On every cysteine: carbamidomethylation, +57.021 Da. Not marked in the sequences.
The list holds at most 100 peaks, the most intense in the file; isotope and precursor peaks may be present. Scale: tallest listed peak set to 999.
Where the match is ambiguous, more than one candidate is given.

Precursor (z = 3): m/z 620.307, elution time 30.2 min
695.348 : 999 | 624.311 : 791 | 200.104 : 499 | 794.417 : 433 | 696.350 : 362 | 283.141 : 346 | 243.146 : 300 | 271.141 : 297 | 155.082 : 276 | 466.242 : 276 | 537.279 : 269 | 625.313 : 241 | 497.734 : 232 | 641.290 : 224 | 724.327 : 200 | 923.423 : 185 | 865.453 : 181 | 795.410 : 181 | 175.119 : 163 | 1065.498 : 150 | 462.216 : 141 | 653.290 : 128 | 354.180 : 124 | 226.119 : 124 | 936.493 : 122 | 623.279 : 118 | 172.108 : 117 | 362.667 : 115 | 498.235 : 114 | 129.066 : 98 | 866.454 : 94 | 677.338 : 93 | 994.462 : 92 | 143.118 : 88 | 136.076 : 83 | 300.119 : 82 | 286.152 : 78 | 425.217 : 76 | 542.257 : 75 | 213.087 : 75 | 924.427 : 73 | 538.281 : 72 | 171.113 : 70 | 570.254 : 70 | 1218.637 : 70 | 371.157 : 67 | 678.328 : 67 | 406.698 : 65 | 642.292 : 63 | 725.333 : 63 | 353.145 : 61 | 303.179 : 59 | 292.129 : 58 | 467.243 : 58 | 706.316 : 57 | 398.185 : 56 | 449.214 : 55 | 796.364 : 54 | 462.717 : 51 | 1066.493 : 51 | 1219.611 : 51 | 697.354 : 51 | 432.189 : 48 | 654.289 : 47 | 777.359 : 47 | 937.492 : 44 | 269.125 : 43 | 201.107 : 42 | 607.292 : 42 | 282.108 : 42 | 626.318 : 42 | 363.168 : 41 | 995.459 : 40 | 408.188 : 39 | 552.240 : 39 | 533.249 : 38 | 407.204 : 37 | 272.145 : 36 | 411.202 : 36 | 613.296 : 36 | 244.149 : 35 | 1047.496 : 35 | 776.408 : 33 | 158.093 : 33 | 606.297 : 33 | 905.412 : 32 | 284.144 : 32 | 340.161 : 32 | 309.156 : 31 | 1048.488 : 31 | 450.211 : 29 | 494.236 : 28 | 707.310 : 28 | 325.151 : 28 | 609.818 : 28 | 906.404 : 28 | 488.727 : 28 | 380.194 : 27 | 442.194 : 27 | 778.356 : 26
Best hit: AGAAPDSAPGQAAVASAYQR - 99%
Modifications: none | Monoisotopic mass: 1857.8969 Da | Share of listed intensity explained: 81% | From protein: Phenylethanolamine N-methyltransferase (PNMT, P11086) | Residues whose order the peaks leave open: A1-G2, P5-S7, P9-Q11
Peak identities:
y1: 175.119
y2: 303.179
y3: 466.242
y4: 537.279
y5: 624.311
y6: 695.348
y7: 794.417
y8: 865.453
y9: 936.493
y12: 1218.637
y12++: 609.818
b2: 129.066
b3: 200.104
b4: 271.141
b7: 570.254
b8: 641.290
b11: 923.423
b12: 994.462
b13: 1065.498
y1-NH3: 158.093
y2-NH3: 286.152
y3-NH3: 449.214
y5-H2O: 606.297
y6-H2O: 677.338
y6-NH3: 678.328
y7-H2O: 776.408
b7-H2O: 552.240
b8-H2O: 623.279
b10-H2O: 777.359
b11-H2O: 905.412
b11-NH3: 906.404
b13-H2O: 1047.496
a3: 172.108
a4: 243.146
a7: 542.257
a8: 613.296
internal AV-CO: 143.118
internal PG: 155.082
internal AV: 171.113
internal PD: 213.087
internal APG: 226.119
internal PDS-H2O: 282.108
internal PGQ: 283.141
internal YQ: 292.129
internal PDS: 300.119
internal APGQ: 354.180
internal AYQ: 363.168
internal APDS: 371.157
internal PGQAA: 425.217
immonium Y: 136.076
b3 13C: 201.107
a4 13C: 244.149
b4 13C: 272.145
internal PGQ 13C: 284.144
y3 13C: 467.243
y4 13C: 538.281
y5 13C: 625.313
y5 13C2: 626.318
b8 13C: 642.292
y6 13C: 696.350
y6 13C2: 697.354
b10-H2O 13C: 778.356
y8 13C: 866.454
b11 13C: 924.427
y9 13C: 937.492
b12 13C: 995.459
b13 13C: 1066.493

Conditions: Sample source (organism): Homo sapiens. MS2 fragmentation method: HCD.